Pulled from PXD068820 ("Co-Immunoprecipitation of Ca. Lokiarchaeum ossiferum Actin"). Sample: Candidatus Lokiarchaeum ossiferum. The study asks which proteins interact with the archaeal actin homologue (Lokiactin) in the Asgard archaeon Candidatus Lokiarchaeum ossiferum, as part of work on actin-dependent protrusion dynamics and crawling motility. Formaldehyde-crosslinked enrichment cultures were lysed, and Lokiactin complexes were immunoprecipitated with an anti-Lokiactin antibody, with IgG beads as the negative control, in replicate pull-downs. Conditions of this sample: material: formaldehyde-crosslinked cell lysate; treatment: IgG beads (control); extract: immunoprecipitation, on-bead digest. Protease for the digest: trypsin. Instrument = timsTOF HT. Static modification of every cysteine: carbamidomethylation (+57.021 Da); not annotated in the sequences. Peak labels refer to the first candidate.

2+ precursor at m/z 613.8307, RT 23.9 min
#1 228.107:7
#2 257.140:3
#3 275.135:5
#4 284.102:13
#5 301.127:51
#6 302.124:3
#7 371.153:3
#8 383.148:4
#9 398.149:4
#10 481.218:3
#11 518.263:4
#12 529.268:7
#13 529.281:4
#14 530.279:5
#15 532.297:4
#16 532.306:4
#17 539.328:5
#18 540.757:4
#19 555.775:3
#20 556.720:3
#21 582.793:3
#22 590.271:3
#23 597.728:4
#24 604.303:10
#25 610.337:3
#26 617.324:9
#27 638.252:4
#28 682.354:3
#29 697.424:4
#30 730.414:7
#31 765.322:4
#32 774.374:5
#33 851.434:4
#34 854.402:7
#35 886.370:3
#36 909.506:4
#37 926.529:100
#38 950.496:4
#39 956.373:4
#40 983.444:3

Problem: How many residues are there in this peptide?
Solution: Residue count: 10.

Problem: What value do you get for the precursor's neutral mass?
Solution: Take the m/z, subtract 1.00728, multiply what remains by 2, and you get 1225.647 Da.

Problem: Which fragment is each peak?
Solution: 301.13 b2 | 518.26 y4 | 532.30 y9^2+ | 610.34 b5 | 617.32 y5 | 730.41 y6 | 909.51 y8-NH3 | 926.53 y8

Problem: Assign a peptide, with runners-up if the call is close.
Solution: YHPVLVNEQK (almost certain, 99%)